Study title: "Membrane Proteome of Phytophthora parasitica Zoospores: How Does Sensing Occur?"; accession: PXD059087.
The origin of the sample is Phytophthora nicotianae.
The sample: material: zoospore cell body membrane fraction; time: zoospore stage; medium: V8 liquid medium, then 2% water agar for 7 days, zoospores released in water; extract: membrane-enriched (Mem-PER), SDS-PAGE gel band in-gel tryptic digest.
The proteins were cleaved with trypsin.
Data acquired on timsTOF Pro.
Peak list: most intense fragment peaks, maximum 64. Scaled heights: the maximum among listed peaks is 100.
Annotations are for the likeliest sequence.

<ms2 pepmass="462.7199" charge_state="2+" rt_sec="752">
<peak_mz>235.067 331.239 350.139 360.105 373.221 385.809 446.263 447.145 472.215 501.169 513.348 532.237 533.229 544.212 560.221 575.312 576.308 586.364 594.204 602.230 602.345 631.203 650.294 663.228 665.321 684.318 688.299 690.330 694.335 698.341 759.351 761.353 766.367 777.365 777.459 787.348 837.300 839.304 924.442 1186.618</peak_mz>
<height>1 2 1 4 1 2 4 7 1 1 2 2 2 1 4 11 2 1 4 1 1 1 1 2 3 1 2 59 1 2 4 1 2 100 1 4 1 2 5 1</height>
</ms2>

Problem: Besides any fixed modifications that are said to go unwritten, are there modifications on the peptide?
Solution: No, none.

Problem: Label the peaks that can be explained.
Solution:
y3: 331.239
y4: 446.263
y5: 575.312
y6: 690.330
y7: 777.365
b3: 350.139
b5: 594.204
y7-H2O: 759.351
internal DED: 360.105

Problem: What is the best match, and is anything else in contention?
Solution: FSDEDIAK (0.99)